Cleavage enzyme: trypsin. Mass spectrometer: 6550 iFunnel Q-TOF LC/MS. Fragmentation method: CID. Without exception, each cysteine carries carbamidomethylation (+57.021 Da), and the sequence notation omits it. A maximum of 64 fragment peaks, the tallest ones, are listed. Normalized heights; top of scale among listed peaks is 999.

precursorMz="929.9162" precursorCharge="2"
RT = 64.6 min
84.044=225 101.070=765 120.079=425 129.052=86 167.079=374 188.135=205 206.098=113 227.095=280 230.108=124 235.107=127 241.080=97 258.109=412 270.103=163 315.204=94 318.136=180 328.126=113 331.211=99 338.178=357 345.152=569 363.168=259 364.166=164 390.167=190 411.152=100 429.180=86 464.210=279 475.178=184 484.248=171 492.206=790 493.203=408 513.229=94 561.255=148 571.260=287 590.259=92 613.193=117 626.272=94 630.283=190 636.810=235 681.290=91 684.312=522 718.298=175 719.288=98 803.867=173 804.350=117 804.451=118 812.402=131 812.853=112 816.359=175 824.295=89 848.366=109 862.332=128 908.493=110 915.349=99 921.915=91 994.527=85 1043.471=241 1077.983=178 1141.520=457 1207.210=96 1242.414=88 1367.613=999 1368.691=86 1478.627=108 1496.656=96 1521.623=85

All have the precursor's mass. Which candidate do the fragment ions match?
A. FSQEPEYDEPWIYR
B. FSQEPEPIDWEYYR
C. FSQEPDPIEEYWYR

B. The b and y ions that match come to 12 for A, 15 for B and 11 for C.

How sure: very strong
Assigned peaks: 1367.613 is y10 | 492.206 is b4 | 101.070 is imm Q | 345.152 is b3-H2O | 684.312 is y10++ | 1141.520 is y8 | 120.079 is imm F | 338.178 is y2 | 571.260 is y8++ | 464.210 is a4 | 363.168 is b3 | 1043.471 is b9 | 84.044 is imm E-H2O | 630.283 is y4 | 475.178 is b4-NH3 | 718.298 is b6 | 816.359 is y5 | 235.107 is b2 | 804.350 is y12-NH3++ | 812.853 is y12++ | 1478.627 is y11-H2O | 1496.656 is y11 | 1521.623 is b12